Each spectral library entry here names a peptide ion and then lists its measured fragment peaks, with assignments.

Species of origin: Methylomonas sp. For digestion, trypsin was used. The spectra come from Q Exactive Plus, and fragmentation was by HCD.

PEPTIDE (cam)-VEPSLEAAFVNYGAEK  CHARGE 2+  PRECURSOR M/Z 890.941
-----
m=101.072;h=2
m=102.055;h=4 <imm. E>
m=110.072;h=5
m=120.081;h=7 <imm. F>
m=129.103;h=100 <a1>
m=130.086;h=3 <y1-NH3>
m=136.076;h=4 <imm. Y>
m=143.118;h=3
m=147.113;h=5 <y1>
m=157.097;h=7 <b1>
m=167.082;h=9 <int PS-H2O>
m=169.134;h=4
m=173.129;h=4 <int SL-CO>
m=175.119;h=2
m=185.092;h=13 <int PS>
m=197.129;h=6
m=201.123;h=4 <int SL>
m=213.123;h=4
m=214.155;h=3
m=215.139;h=2 <int LE-CO>
m=227.139;h=3
m=228.134;h=2
m=241.118;h=4
m=243.133;h=3 <int LE>
m=244.165;h=3
m=258.145;h=52 <a2>
m=270.181;h=2
m=276.157;h=2 <y2>
m=280.166;h=12 <int PSL-H2O>
m=286.140;h=23 <b2>
m=298.176;h=8 <int PSL>
m=314.172;h=3 <int LEA>
m=330.167;h=3 <y3-NH3>
m=347.194;h=3 <y3>
m=381.214;h=3
m=386.165;h=2
m=399.226;h=4
m=401.206;h=2 <int SLEA>
m=404.214;h=11 <y4>
m=409.208;h=2
m=427.219;h=17 <int EPSL>
m=430.231;h=2
m=480.248;h=3
m=498.257;h=9 <int PSLEA>
m=551.283;h=3
m=567.277;h=12 <y5>
m=569.293;h=7 <int PSLEAA>
m=631.300;h=3
m=664.294;h=4 <y6-NH3>
m=681.320;h=21 <y6>
m=698.352;h=2
m=716.363;h=6
m=748.373;h=3 <y14^2+>
m=780.390;h=12 <y7>
m=815.433;h=2
m=927.458;h=16 <y8>
m=998.495;h=17 <y9>
m=1047.467;h=2
m=1069.532;h=17 <y10>
m=1198.576;h=12 <y11>
m=1311.658;h=5 <y12>
m=1398.695;h=5 <y13>
m=1478.726;h=2 <y14-NH3>
m=1495.743;h=16 <y14>
-----
Match confidence: fairly confident